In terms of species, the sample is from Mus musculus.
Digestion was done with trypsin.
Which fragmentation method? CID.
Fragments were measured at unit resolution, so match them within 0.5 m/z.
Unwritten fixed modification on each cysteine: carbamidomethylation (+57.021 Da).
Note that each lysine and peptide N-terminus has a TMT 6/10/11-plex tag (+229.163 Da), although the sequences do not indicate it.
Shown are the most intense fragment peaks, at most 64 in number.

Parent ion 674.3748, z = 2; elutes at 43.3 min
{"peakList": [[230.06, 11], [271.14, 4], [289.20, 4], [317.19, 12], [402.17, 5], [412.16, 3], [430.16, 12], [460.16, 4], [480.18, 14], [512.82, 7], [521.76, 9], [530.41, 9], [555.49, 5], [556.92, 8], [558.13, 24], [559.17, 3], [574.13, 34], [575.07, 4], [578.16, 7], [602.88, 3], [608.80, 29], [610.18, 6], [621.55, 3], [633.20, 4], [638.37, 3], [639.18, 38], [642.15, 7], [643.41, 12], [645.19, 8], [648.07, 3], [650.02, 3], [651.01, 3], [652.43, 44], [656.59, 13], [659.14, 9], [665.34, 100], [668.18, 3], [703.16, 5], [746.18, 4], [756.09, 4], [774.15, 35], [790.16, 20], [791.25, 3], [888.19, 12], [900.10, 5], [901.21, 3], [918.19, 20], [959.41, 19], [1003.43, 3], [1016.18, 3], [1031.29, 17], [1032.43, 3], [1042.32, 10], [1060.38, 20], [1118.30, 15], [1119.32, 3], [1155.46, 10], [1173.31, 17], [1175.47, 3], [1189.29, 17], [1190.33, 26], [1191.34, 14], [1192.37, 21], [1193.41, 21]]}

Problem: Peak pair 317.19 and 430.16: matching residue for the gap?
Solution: The spacing comes out at 112.97. That corresponds to leucine or isoleucine (L/I), residue mass 113.08.

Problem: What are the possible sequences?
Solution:
#1 SLQSENATLR (99%)

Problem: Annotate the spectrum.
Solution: {"317.19": "b1", "402.17": "a2", "412.16": "b2-H2O", "430.16": "b2", "460.16": "y4", "558.13": "b3", "559.17": "b3 13C", "574.13": "y5", "575.07": "y5 13C", "645.19": "b4", "665.34": "precursor-H2O++", "703.16": "y6", "746.18": "a5", "756.09": "b5-H2O", "774.15": "b5", "790.16": "y7", "791.25": "y7 13C", "888.19": "b6", "900.10": "y8-H2O", "918.19": "y8", "959.41": "b7", "1031.29": "y9", "1042.32": "b8-H2O", "1060.38": "b8", "1155.46": "b9-H2O", "1173.31": "b9"}

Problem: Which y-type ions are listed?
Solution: y4, y5, y6, y7, y8 and y9.